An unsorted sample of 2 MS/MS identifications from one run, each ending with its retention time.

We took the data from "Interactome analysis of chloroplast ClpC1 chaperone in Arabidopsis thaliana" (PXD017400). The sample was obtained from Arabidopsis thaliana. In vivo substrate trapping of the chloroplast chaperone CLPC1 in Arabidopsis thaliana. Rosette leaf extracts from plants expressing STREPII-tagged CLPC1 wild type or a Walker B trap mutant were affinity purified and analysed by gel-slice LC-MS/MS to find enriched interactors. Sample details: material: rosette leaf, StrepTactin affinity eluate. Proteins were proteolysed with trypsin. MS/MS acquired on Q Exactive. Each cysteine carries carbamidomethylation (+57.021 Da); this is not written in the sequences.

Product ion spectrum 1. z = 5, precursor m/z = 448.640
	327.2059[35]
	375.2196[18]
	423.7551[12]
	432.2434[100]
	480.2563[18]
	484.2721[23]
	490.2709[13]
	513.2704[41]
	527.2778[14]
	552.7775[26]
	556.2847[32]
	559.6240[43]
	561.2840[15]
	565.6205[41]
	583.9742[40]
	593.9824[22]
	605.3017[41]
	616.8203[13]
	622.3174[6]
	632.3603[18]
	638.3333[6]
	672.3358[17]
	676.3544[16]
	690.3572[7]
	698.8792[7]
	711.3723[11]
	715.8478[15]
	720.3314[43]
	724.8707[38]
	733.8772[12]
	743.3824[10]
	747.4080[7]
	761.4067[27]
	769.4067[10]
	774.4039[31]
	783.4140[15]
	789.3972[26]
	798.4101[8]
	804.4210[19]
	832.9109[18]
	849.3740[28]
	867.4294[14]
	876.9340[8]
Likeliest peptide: ARVYDDEVRKFVESLGVEK
Probability correct: 0.99
Marked peaks: 432.2434 = y4, 720.3314 = b6, 605.3017 = b5, 565.6205 = b14(3+), 583.9742 = y15(3+), 849.3740 = b7, 761.4067 = y7, 552.7775 = b9(2+), 804.4210 = b13(2+), 375.2196 = y3, 632.3603 = y6, 616.8203 = b10(2+), 490.2709 = b4, 743.3824 = y7-H2O, 690.3572 = b11(2+), 638.3333 = y16(3+), 622.3174 = b16(3+)
tR = 27.6 min

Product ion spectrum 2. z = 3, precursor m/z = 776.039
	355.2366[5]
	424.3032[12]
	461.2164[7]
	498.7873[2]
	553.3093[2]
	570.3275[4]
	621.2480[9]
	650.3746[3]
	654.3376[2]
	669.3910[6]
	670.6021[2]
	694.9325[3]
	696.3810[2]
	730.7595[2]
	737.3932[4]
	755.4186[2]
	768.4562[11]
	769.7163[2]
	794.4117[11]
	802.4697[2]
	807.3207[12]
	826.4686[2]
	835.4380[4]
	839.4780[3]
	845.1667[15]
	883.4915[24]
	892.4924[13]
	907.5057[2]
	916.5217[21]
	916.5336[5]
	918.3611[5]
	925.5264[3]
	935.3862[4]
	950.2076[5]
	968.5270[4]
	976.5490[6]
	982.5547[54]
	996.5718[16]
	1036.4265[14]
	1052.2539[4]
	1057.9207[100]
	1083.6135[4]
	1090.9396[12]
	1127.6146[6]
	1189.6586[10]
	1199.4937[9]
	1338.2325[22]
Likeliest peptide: AAGEKLVVLDMYTQWCGPCK
Probability correct: 0.98
Marked peaks: 996.5718 = b10, 1036.4265 = y8, 807.3207 = y6, 768.4562 = b8, 621.2480 = y5, 1199.4937 = y9, 461.2164 = y4, 1127.6146 = b11, 669.3910 = b7, 918.3611 = y7-NH3, 935.3862 = y7, 570.3275 = b6, 498.7873 = b10(2+)
tR = 28.9 min